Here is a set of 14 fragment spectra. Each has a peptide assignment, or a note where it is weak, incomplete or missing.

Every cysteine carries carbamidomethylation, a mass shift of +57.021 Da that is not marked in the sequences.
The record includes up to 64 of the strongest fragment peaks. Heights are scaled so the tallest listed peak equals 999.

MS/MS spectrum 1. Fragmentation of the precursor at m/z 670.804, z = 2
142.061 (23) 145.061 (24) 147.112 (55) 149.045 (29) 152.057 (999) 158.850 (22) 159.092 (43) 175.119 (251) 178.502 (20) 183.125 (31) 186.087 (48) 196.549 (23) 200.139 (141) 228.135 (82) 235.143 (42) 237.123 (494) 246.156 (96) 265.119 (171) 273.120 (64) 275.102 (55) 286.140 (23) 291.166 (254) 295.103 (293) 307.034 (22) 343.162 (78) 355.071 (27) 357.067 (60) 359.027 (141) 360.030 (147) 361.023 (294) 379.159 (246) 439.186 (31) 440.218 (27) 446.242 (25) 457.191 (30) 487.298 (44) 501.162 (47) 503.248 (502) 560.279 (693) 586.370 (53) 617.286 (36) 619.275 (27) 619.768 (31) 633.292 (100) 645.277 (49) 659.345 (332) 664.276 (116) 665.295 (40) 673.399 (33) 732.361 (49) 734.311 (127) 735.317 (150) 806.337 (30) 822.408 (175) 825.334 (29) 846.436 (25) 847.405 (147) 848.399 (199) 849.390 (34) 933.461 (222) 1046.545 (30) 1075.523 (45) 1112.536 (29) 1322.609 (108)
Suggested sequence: no reliable match

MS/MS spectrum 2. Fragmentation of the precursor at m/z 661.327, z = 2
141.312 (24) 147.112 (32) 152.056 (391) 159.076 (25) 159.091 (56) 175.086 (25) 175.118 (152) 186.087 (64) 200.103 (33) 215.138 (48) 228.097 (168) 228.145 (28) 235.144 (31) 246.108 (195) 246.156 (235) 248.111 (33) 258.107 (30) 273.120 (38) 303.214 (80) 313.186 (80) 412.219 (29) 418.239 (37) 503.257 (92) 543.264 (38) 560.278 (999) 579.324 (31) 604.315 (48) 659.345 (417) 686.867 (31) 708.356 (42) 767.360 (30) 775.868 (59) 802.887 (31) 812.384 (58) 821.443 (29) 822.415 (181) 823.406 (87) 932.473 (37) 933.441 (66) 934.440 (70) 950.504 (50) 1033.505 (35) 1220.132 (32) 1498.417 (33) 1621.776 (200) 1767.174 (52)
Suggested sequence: SAQATTASWTAAR - tentative, 55%
Identified fragments: y1 175.118; y2 246.156; y4 418.239; y5 604.315; b2 159.076; y2-H2O 228.145; imm. W 159.091

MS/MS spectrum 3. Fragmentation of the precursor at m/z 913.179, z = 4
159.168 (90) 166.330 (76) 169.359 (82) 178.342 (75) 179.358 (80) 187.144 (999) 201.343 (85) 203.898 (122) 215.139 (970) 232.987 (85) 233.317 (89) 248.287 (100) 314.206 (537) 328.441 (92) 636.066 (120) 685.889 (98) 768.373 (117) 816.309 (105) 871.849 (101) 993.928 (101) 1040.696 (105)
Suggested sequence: unidentified

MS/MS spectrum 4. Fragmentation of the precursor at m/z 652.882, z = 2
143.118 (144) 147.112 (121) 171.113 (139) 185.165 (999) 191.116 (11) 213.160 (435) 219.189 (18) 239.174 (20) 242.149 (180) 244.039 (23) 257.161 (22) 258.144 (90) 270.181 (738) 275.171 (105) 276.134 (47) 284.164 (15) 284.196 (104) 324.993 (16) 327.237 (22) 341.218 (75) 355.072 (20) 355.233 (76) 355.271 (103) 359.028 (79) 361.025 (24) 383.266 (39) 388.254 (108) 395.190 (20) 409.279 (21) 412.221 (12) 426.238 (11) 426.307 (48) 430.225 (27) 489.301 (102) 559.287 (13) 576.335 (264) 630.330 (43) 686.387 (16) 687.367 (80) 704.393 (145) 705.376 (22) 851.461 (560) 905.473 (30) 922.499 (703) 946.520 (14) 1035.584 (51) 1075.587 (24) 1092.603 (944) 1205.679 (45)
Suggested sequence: unidentified

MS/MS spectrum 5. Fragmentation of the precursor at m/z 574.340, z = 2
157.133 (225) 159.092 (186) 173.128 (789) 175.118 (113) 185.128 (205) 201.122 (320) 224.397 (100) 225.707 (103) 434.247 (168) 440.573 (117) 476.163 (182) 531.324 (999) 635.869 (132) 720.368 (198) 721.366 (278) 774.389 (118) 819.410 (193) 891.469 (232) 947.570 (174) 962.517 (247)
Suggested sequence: no reliable match

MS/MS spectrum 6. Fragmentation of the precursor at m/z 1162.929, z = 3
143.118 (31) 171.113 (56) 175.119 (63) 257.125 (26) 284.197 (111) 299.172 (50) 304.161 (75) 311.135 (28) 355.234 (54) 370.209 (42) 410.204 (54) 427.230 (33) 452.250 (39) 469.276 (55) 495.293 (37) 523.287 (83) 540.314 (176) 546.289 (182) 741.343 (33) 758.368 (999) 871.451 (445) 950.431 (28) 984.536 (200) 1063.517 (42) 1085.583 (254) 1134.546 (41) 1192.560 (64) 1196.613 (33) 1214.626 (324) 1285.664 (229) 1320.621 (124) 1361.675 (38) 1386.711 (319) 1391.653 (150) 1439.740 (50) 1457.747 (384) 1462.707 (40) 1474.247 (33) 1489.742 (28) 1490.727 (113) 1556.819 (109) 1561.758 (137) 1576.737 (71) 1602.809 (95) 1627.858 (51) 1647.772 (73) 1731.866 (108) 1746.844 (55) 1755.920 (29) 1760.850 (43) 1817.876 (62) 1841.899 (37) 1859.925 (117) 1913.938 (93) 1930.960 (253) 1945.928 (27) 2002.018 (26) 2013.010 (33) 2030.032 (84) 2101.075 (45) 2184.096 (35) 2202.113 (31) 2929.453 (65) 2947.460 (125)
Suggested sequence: AVIANAPSSDAHVQQLEQAVATAETLIPDLEER - firm, 99%
PTMs: none | Stretches of unproven order: A1-V2, P7-H12, V13-Q14, P28-D29, L30-E31
Identified fragments: y1 175.119; y2 304.161; y4 546.289; y6 758.368; y7 871.451; y8 984.536; y9 1085.583; y10 1214.626; y11 1285.664; y12 1386.711; y13 1457.747; y14 1556.819; y15 1627.858; y16 1755.920; y27 2947.460; y27(2+) 1474.247; b2 171.113; b3 284.197; b4 355.234; b5 469.276; b6 540.314; b12 1134.546; b14 1361.675; b15 1489.742; b16 1602.809; b17 1731.866; b18 1859.925; b19 1930.960; b20 2030.032; b21 2101.075; b22 2202.113; y6-NH3 741.343; y10-H2O 1196.613; y13-H2O 1439.740; y27-H2O 2929.453; b5-NH3 452.250; b6-NH3 523.287; b18-H2O 1841.899; b19-NH3 1913.938; b20-NH3 2013.010; b22-H2O 2184.096; a2 143.118; internal QQ 257.125; internal IAN 299.172; internal QQL 370.209

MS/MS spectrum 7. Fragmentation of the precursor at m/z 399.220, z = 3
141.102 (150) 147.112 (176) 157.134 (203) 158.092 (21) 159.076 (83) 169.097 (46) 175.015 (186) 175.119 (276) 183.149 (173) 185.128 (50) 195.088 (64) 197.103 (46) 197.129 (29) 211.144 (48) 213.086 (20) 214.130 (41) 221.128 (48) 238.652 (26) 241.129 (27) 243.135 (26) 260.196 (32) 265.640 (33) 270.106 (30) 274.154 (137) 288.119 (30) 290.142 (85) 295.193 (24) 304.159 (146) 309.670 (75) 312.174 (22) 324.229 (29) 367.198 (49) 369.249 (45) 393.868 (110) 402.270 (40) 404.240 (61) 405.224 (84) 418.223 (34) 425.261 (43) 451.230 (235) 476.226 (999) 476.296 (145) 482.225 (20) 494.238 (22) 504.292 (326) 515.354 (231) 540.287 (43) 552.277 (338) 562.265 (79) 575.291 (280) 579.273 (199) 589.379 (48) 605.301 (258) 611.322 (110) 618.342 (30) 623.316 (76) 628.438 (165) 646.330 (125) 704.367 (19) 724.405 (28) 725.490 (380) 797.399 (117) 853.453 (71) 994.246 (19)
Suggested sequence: ALSAELADLHR - good, 90%
PTMs: none | Stretches of unproven order: A1-L2, S3-A4
Identified fragments: y1 175.119; y2 312.174; y3 425.261; y4 540.287; y5 611.322; y6 724.405; y7 853.453; b2 185.128; y1-NH3 158.092; y7-H2O(2+) 418.223; a2 157.134

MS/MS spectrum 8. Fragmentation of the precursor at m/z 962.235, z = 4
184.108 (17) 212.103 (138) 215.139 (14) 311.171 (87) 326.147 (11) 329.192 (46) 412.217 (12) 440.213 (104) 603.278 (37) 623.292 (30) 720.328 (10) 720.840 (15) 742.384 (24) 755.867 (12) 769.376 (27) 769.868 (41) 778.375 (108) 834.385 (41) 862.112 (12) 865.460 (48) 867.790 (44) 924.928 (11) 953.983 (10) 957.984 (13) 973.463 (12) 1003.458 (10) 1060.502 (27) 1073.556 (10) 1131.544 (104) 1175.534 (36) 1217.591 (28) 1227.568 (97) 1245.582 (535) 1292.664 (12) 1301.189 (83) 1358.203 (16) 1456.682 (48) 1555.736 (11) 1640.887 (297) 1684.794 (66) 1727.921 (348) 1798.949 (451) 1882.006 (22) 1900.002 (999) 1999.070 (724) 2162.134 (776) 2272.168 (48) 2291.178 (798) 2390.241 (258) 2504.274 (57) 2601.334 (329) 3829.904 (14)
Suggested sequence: EIGRGTQGSSSANPNVEYVTASPNSPRPLPGPVAEGPR - good, 90%
PTMs: none | Stretches of unproven order: E1-Q7, G8-S10, P23-E35, G36-R38
Identified fragments: y3 329.192; y16 1640.887; y17 1727.921; y18 1798.949; y19 1900.002; y20 1999.070; y21 2162.134; y22 2291.178; y23 2390.241; y24 2504.274; y25 2601.334; y25(2+) 1301.189; y25(3+) 867.790; y26(2+) 1358.203; b7 742.384; b10 973.463; b11 1060.502; b12 1131.544; b13 1245.582; b13(2+) 623.292; b15 1456.682; b16 1555.736; b16(2+) 778.375; b17 1684.794; y19-H2O 1882.006; y25-NH3(2+) 1292.664; b13-H2O 1227.568; b15-NH3(2+) 720.328; b16-H2O(2+) 769.376; b16-NH3(2+) 769.868; b17-NH3(2+) 834.385; a2 215.139; a13 1217.591; parent-NH3(4+) 957.984; internal NP-CO 184.108; internal NP 212.103; internal PNV 311.171; internal NPN 326.147; internal PNVE 440.213; internal PNVEY 603.278

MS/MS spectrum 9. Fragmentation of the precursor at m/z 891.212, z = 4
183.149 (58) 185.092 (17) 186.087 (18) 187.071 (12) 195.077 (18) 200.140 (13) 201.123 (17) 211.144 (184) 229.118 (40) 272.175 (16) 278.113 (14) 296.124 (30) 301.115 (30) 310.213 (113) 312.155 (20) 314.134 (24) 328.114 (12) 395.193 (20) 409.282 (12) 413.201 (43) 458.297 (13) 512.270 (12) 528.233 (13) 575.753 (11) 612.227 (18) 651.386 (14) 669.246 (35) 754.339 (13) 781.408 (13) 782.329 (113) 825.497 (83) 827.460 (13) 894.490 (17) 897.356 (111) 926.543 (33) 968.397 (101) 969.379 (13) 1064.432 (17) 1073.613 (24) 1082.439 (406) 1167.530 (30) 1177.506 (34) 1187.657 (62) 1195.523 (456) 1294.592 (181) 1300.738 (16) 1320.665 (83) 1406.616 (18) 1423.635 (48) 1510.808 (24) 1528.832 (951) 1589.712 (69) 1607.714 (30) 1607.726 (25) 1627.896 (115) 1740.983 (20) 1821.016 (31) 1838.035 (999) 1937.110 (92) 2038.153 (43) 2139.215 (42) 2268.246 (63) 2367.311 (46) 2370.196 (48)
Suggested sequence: HTDEEGIDANIVETTVPLVPMLNFTPNRPTIK - firm, 99%
PTMs: none | Stretches of unproven order: H1-E5, P20-M21, P26-R28, P29-K32
Identified fragments: y4 458.297; y7 825.497; y8 926.543; y9 1073.613; y10 1187.657; y11 1300.738; y13 1528.832; y14 1627.896; y15 1740.983; y16 1838.035; y17 1937.110; y18 2038.153; y19 2139.215; y20 2268.246; y21 2367.311; b5 612.227; b6 669.246; b7 782.329; b8 897.356; b9 968.397; b10 1082.439; b11 1195.523; b12 1294.592; b13 1423.635; y13-H2O 1510.808; y16-NH3 1821.016; b10-H2O 1064.432; b11-H2O 1177.506; b13-NH3 1406.616; b14-NH3(2+) 754.339; b15-H2O 1607.714; a11 1167.530; internal PL-CO 183.149; internal AN 186.087; internal EG 187.071; internal TV 201.123; internal PL 211.144; internal ID 229.118; internal DAN 301.115; internal VPL 310.213; internal VPLV 409.282; internal PLVPML 651.386

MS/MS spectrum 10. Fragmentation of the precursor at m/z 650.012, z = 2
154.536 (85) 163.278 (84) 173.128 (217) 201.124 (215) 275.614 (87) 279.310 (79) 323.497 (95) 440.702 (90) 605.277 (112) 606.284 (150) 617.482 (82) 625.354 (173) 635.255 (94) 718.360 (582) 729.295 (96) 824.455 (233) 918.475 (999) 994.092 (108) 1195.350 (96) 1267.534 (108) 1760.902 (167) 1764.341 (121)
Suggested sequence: no confident match

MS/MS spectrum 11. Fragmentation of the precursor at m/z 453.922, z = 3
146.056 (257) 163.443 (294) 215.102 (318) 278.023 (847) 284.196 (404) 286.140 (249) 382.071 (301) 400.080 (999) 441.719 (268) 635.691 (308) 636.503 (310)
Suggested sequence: unassigned

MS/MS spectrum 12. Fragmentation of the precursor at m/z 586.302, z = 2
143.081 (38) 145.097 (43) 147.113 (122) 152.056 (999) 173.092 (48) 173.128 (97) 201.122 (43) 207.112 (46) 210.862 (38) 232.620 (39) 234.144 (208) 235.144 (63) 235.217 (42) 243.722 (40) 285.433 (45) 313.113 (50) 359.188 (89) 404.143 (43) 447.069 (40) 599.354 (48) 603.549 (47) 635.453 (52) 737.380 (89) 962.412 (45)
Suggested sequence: not identified

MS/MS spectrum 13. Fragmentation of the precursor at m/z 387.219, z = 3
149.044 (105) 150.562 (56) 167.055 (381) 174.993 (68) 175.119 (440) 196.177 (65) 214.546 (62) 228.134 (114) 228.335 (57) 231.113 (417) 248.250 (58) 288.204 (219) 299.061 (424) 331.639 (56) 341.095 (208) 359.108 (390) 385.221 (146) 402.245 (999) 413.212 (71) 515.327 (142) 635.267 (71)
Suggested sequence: no confident match

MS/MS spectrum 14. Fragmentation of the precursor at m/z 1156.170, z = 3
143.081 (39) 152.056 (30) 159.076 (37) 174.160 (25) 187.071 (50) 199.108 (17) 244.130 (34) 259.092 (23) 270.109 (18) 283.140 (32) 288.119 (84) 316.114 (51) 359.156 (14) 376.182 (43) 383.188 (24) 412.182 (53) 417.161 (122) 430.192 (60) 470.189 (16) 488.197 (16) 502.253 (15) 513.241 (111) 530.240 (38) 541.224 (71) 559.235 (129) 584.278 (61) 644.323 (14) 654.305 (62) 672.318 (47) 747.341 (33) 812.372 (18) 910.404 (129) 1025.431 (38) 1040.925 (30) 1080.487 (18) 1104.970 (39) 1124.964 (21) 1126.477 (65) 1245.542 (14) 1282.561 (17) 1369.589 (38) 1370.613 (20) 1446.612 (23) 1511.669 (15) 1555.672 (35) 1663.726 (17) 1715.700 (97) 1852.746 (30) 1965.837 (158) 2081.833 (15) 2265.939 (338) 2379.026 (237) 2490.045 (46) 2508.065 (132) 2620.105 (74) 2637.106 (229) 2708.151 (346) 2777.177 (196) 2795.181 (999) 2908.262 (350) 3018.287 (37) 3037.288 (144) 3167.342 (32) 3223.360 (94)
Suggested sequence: AATGEEISAEELGGADLHCGESGVTDYYAHNDK - firm, 99%
PTMs: only the fixed ones | Stretches of unproven order: G4-E5, G14-A15, G20-E21, G23-V24, N31-K33
Identified fragments: y3 376.182; y4 513.241; y5 584.278; y6 747.341; y7 910.404; y8 1025.431; y9 1126.477; y11 1282.561; y12 1369.589; y14 1555.672; y15 1715.700; y16 1852.746; y17 1965.837; y18(2+) 1040.925; y20(2+) 1104.970; y21 2265.939; y22 2379.026; y23 2508.065; y24 2637.106; y25 2708.151; y26 2795.181; y27 2908.262; y28 3037.288; y30 3223.360; b2 143.081; b3 244.130; b5 430.192; b6 559.235; b7 672.318; y3-NH3 359.156; y21-NH3(2+) 1124.964; y23-H2O 2490.045; y23-H2O(2+) 1245.542; y24-NH3 2620.105; y26-H2O 2777.177; b4-H2O 283.140; b5-H2O 412.182; b6-H2O 541.224; b7-H2O 654.305; b9-H2O 812.372; a7 644.323; internal TG 159.076; internal GE 187.071; internal EE 259.092; internal TGE-H2O 270.109; internal TGE 288.119; internal GEE 316.114; internal TGEE 417.161

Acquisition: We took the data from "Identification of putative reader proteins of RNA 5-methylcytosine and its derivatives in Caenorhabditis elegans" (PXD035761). Sample organism: Caenorhabditis elegans. RNA pulldown study to find proteins that read 5-methylcytosine (m5C) and its oxidised derivatives (hm5C, hm5Cm, f5C) in C. elegans. Biotinylated RNA baits carrying modified cytosines in single-strand, double-strand and loop contexts were incubated with whole-worm lysates from gravid adults, with beads-only and unmodified-C baits as controls, in biological triplicate. Peptides were generated by digestion with trypsin. Analysis was carried out on Q Exactive. The software merged each recognised isotope cluster into one peak at charge 1.